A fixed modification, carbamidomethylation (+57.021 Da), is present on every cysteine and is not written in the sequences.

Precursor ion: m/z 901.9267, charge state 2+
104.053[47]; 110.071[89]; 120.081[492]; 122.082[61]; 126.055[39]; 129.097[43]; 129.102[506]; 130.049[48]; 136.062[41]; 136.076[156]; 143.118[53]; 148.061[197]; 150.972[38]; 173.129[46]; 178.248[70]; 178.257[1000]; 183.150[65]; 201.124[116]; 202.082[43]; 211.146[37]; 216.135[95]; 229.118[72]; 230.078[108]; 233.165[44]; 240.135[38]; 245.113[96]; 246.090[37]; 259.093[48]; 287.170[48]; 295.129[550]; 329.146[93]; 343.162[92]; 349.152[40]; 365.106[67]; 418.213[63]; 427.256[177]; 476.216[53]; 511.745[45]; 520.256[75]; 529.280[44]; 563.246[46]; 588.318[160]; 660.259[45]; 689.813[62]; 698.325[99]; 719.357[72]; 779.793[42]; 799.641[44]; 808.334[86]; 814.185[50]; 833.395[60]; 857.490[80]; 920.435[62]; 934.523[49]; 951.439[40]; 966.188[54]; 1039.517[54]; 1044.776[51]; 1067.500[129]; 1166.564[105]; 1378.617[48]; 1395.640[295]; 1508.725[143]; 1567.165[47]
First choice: SKAMGIMNSFVNDIFE
P(correct): 99%
Calculated monoisotopic mass: 1801.8379 Da
Bond coverage: 12 of 15
Precursor neutral mass: 1801.839 Da
Cleavage: one end was not made by the enzyme
Residues whose order the peaks leave open: S1-K2, G5-I6, N12-D13
Explained peaks: 104.053: imm M, 120.081: imm F, 130.049: y1-H2O, 148.061: y1, 216.135: b2, 287.170: b3, 295.129: y2, 329.146: internal VND, 343.162: internal NDI, 349.152: internal NSF, 418.213: b4, 476.216: internal FVND, 588.318: b6, 689.813: b13-NH3^2, 698.325: b13^2, 719.357: b7, 833.395: b8, 920.435: b9, 1067.500: b10, 1166.564: b11, 1378.617: b13-NH3, 1395.640: b13, 1508.725: b14

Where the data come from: Sample species: Homo sapiens. Digestion: Glu-C. How were the spectra acquired? On Orbitrap Fusion Lumos, using HCD.